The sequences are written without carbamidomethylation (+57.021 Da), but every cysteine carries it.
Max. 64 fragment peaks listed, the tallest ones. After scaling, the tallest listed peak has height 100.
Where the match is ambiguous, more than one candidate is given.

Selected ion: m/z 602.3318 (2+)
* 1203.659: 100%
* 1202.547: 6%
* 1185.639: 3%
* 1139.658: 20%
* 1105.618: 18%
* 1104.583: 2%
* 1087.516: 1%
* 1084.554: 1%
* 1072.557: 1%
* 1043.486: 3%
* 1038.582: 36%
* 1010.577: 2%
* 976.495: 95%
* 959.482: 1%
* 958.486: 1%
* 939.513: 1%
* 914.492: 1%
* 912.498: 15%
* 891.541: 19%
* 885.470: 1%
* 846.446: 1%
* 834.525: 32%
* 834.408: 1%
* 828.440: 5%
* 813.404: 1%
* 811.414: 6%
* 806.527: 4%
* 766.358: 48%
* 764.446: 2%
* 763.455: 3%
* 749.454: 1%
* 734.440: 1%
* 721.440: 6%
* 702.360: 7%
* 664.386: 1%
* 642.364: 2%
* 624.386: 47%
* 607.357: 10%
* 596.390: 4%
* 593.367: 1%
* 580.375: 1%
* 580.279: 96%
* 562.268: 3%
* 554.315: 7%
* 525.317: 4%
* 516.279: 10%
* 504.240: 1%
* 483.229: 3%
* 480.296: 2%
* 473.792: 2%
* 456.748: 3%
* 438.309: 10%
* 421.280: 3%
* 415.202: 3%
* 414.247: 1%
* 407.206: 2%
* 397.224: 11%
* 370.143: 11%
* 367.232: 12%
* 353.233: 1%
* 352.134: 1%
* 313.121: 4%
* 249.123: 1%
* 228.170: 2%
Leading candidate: VKPIWPIGM[Oxidation]F
Posterior probability: 0.99
PTMs: oxidation on M9; Calculated monoisotopic mass: 1202.6522 Da; Mass error: -2.6 ppm; Intensity explained: 83%; Bond coverage: 8 of 9; From protein: Acyl-coenzyme A synthetase ACSM2, mitochondrial (Acsm2, Q8K0L3); Position in protein: 415-424; Taxon: Mus musculus; Peptide ends: one end was not made by the enzyme; Order not fixed by the main ion series: P3-I4
Interpreted peaks: 313.12 (y2), 370.14 (y3), 483.23 (y4), 580.28 (y5), 766.36 (y6), 976.50 (y8), 1104.58 (y9), 228.17 (b2), 438.31 (b4), 624.39 (b5), 721.44 (b6), 834.53 (b7), 891.54 (b8), 1038.58 (b9), 249.12 (y2-CH4SO), 352.13 (y3-H2O), 516.28 (y5-CH4SO), 702.36 (y6-CH4SO), 912.50 (y8-CH4SO), 421.28 (b4-NH3), 607.36 (b5-NH3), 596.39 (a5), 806.53 (a7), 1203.66 (precursor), 397.22 (internal PIW), 415.20 (internal PIGM[Oxidation]), 525.32 (internal KPIW)

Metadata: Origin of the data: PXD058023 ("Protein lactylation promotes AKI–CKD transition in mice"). Derived from Mus musculus. Recorded for this sample: material: kidney. Digestion was done with trypsin. Spectra from timsTOF Pro. Fragments with a clear isotope pattern were recalculated as singly charged ions.